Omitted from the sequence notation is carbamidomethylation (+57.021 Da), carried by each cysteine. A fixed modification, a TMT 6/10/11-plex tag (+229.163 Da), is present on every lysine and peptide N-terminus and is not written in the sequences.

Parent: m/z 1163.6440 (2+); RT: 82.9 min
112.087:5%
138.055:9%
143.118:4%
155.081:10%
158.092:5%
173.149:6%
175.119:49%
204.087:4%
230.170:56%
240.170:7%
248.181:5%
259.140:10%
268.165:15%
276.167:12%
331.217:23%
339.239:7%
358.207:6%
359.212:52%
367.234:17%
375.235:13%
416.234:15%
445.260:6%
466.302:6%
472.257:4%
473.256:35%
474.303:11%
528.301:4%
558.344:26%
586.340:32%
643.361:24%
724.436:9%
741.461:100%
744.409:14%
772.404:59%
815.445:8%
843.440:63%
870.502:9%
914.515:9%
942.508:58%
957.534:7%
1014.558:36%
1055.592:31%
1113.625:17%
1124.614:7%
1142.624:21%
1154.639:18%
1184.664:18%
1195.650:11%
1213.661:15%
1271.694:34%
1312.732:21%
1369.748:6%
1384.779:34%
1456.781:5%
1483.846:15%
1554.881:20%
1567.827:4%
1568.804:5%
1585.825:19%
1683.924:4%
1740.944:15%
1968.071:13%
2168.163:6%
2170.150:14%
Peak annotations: y1 +R = 175.12, y2 +T = 276.17, y3 +V = 375.24, y4 +V = 474.30, y7 +PGI = 741.46, y8 +E = 870.50, y9 +S = 957.53, y10 +G = 1014.56, y11 +V = 1113.63, y12 +A = 1184.66, y13 +S = 1271.69, y14 +L = 1384.78, y15 +V = 1483.85, y16 +A = 1554.88, y17 +E = 1683.92, y18 +G = 1740.94, y21 +GGL = 1968.07, b1 +E = 359.21, b2 +G = 416.23, b3 +G = 473.26, b4 +L = 586.34, b5 +G = 643.36, b6 +E = 772.40, b7 +A = 843.44, b8 +V = 942.51, b9 +L = 1055.59, b10 +S = 1142.62, b11 +A = 1213.66, b12 +V = 1312.73, b13 +G = 1369.75, b14 +S = 1456.78, b15 +E = 1585.83, y1-NH3 = 158.09, y2-NH3 = 259.14, y3-NH3 = 358.21, y7-NH3 = 724.44, b10-H2O = 1124.61, b11-H2O = 1195.65, b15-H2O = 1567.83, a1 = 331.22, a3 = 445.26, a4 = 558.34, a6 = 744.41, a7 = 815.45, a8 = 914.52, prec-H2O 2+ = 1154.64, internal-PG = 155.08, internal-PGI = 268.17, internal-PGIV = 367.23, internal-PGIVV = 466.30, immonium R-NH3 = 112.09, whole tag = 230.17
Sequence: EGGLGEAVLSAVGSEPGIVVTR, confident
Mass error: -0.4 ppm
Bond coverage: 19 of 21
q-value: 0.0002
Protein: Transketolase (TKTL2, A0A669DGC0)
Protein positions: 568-589

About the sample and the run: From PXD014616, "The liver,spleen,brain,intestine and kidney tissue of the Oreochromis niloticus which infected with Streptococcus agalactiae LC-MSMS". Species of origin: Oreochromis niloticus niloticus. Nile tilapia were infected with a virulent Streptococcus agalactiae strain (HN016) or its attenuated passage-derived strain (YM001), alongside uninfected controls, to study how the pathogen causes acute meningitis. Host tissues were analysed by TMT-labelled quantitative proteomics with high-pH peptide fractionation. Sample details: fraction: 10. Digestion was done with trypsin. Acquisition: HCD on Q Exactive.